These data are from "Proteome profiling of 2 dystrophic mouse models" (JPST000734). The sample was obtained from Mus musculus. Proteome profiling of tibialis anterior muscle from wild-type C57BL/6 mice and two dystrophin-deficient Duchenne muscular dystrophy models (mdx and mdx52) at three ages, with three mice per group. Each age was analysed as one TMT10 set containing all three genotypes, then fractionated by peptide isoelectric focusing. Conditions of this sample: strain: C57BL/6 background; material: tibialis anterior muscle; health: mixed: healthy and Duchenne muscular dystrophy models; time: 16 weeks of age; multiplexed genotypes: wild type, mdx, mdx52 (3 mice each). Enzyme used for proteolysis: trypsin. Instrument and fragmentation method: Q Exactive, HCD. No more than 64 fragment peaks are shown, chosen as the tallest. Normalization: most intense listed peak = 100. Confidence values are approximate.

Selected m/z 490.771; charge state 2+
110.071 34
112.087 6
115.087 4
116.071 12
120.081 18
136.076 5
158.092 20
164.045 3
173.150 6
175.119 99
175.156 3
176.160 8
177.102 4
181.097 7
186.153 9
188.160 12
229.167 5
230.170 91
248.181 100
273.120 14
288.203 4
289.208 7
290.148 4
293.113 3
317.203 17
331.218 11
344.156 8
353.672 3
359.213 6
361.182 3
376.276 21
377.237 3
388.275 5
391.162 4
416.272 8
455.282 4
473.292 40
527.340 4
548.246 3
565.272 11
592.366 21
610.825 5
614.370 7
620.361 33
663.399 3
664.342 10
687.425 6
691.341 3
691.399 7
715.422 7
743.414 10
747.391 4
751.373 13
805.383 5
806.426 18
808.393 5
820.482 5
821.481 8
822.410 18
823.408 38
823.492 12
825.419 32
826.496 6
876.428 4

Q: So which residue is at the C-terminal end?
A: R, arginine.

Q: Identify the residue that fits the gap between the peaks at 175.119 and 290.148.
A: The residue mass of aspartate (D) is 115.027, which matches the gap of 115.029.

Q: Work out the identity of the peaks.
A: 175.119 = y1 +R, 290.148 = y2 +D, 361.182 = y3 +A, 565.272 = y5 +GF, 664.342 = y6 +V, 317.203 = b1 +[+229.1629]-S, 416.272 = b2 +V, 473.292 = b3 +G, 620.361 = b4 +F, 691.399 = b5 +A, 806.426 = b6 +D, 158.092 = y1-NH3, 273.120 = y2-NH3, 344.156 = y3-NH3, 548.246 = y5-NH3, 455.282 = b3-H2O, 289.208 = a1, 388.275 = a2, 592.366 = a4, 663.399 = a5, 391.162 = internal GFAD, 112.087 = R-NH3 immonium, 120.081 = F immonium, 230.170 = whole tag

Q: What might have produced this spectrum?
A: [+229.1629]-SVGFADR, 99%

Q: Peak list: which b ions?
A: b1, b2, b3, b4, b5 and b6.

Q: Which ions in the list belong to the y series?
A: y1, y2, y3, y5 and y6.

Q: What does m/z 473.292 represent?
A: The peak at m/z 473.292 is b3: the first 3 residues (SVG), charge 1+.

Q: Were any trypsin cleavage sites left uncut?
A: None present.